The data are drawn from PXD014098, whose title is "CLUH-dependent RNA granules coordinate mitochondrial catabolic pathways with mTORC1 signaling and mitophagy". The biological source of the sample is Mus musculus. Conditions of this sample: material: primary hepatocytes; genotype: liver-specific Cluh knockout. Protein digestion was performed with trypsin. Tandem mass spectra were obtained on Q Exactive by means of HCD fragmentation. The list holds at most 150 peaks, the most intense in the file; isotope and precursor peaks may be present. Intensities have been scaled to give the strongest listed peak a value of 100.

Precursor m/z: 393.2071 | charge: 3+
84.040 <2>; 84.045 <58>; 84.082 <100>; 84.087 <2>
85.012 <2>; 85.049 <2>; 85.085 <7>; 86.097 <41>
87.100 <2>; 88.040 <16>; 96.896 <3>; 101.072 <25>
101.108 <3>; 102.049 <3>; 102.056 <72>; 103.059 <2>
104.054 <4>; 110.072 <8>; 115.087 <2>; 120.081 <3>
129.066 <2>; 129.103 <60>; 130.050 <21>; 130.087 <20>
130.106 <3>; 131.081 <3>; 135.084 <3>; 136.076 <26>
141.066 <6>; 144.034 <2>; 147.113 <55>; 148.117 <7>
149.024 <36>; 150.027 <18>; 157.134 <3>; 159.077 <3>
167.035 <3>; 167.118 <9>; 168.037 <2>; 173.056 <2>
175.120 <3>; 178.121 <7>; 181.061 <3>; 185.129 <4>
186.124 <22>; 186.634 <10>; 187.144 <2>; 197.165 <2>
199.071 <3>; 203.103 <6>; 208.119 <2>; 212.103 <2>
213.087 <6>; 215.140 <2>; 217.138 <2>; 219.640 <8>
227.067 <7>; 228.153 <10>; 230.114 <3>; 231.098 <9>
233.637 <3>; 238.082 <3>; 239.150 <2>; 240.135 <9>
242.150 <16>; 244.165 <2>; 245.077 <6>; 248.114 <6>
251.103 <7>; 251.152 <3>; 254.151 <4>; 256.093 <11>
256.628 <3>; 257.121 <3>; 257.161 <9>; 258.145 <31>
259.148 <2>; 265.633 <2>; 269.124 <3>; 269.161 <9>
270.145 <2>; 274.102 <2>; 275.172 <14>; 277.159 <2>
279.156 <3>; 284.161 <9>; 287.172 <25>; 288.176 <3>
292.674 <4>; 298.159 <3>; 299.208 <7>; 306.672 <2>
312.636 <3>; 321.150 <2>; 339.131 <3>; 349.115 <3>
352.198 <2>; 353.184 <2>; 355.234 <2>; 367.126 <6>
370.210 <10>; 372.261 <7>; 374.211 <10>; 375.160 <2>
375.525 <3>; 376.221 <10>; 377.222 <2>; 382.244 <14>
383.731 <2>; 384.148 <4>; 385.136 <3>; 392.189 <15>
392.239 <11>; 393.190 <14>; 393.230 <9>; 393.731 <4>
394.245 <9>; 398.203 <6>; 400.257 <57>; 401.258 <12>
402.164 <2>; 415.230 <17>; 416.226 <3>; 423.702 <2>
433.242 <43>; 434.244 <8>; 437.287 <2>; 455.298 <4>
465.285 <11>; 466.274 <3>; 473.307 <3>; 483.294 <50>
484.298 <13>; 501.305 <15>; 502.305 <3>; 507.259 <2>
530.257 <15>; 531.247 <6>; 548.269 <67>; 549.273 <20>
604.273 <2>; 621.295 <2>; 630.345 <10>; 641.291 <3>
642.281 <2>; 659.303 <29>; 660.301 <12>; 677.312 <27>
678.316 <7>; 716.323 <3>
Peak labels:
  84.045 immonium E-H2O
  84.082 immonium K-NH3
  86.097 immonium L/I
  87.100 immonium L/I isotope
  88.040 immonium D
  101.072 immonium Q
  101.108 a1
  102.056 immonium E
  103.059 immonium E isotope
  129.103 y1-H2O
  130.087 y1-NH3
  130.106 y1-H2O isotope
  131.081 internal-GT-CO
  135.084 b3-H2O(2+)
  141.066 internal-GT-H2O
  147.113 y1
  148.117 y1 isotope
  159.077 internal-GT
  173.056 internal-DG
  186.124 b2
  187.144 internal-TL-CO
  203.103 internal-TE-CO
  208.119 y4-H2O(2+)
  212.103 internal-TQ-H2O
  213.087 internal-TE-H2O
  215.140 internal-TL
  227.067 internal-ED-H2O
  230.114 internal-TQ
  231.098 internal-TE
  242.150 b5-H2O(2+)
  245.077 internal-ED
  256.093 internal-DGT-H2O
  257.161 y2-H2O
  258.145 y2-NH3
  259.148 y2-NH3 isotope
  265.633 y5-H2O(2+)
  269.161 b3-H2O
  270.145 b3-NH3
  274.102 internal-DGT
  275.172 y2
  287.172 b3
  288.176 b3 isotope
  306.672 b6-H2O(2+)
  372.261 a4
  376.221 y3
  377.222 y3 isotope
  382.244 b4-H2O
  400.257 b4
  401.258 b4 isotope
  402.164 internal-DGTQ
  415.230 y4-H2O
  433.242 y4
  434.244 y4 isotope
  473.307 a5
  483.294 b5-H2O
  484.298 b5-H2O isotope
  501.305 b5
  502.305 b5 isotope
  530.257 y5-H2O
  531.247 y5-NH3
  548.269 y5
  549.273 y5 isotope
  630.345 b6
  659.303 y6-H2O
  660.301 y6-H2O isotope
  677.312 y6
  678.316 y6 isotope
Best candidate: KGTLTEDGTQK [0.99]
Chemical formula: C48H84N14O20
Calculated monoisotopic mass: 1176.5986 Da
Share of listed intensity explained: 72%
Backbone bonds with an ion: 9 of 10
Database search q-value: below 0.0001
Species: Mus musculus
Precursor neutral mass: 1176.599 Da